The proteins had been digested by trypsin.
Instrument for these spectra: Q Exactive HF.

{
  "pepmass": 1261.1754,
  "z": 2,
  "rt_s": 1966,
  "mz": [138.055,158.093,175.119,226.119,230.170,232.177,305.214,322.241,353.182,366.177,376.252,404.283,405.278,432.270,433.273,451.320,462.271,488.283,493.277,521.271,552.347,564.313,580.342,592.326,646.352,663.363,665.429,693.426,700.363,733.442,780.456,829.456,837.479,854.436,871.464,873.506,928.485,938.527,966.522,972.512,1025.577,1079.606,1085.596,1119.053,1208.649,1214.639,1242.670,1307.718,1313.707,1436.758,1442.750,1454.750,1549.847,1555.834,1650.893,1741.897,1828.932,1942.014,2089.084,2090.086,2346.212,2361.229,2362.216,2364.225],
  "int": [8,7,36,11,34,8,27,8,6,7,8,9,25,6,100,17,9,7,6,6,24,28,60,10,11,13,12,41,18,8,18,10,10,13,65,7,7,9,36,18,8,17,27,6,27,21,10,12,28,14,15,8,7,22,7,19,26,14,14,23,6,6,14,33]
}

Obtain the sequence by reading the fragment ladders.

The precursor at m/z 1261.1754, charge 2+, has a neutral mass of 2520.336 Da.

y ions: C-terminus first, starting mass water plus a proton (19.018):
y1 175.119: +156.101 = R
y? 488.283: +313.164 = residues left unassigned
y? 646.352: +158.069 = possibly A + S, or G + T
y? 871.464: +225.112 = possibly P + Q
y? 972.512: +101.048 = T
y? 1085.596: +113.084 = L/I
y? 1214.639: +129.043 = E
y? 1313.707: +99.068 = V
y? 1442.750: +129.043 = E
y? 1555.834: +113.084 = L/I
y? 1741.897: +186.063 = possibly W, or A + D, or E + G
y? 1828.932: +87.035 = S
y? 1942.014: +113.082 = L/I
y? 2089.084: +147.070 = F
Gap from the last y ion to MH+: 432.26 = Q with the terminal +304.21

b series from the N-terminal end, starting value H+ (1.007):
b1 433.273: +432.266 = Q with the terminal +304.21
b2 580.342: +147.069 = F
b3 693.426: +113.084 = L/I
b4 780.456: +87.030 = S
b5 837.479: +57.023 = G
b6 966.522: +129.043 = E
b7 1079.606: +113.084 = L/I
b8 1208.649: +129.043 = E
b9 1307.718: +99.069 = V
b10 1436.758: +129.040 = E
b11 1549.847: +113.089 = L/I
b12 1650.893: +101.046 = T

Result: [+304.2071]-QFLSGELEVELT(225.112 Da)(158.069 Da)(313.164 Da)R, incomplete where a mass is shown. I and L are not distinguished.

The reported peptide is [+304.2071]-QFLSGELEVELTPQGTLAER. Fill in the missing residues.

225.112 Da is PQ, whose residues add up to 225.111.
158.069 Da is GT, whose residues add up to 158.069.
313.164 Da is LAE, whose residues add up to 313.164.
Total: 2520.340 Da calculated, 2520.336 Da from the precursor.

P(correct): 99%
Labelled peaks: 158.093 (y1-NH3), 175.119 (y1), 226.119 (int PQ), 305.214 (cleaved tag), 405.278 (a1), 433.273 (b1), 488.283 (y4), 552.347 (a2), 580.342 (b2), 646.352 (y6), 665.429 (a3), 693.426 (b3), 780.456 (b4), 837.479 (b5), 854.436 (y8-NH3), 871.464 (y8), 938.527 (a6), 966.522 (b6), 972.512 (y9), 1079.606 (b7), 1085.596 (y10), 1208.649 (b8), 1214.639 (y11), 1307.718 (b9), 1313.707 (y12), 1436.758 (b10), 1442.750 (y13), 1549.847 (b11), 1555.834 (y14), 1650.893 (b12), 1741.897 (y16), 1828.932 (y17), 1942.014 (y18), 2089.084 (y19), 2090.086 (y19 iso1)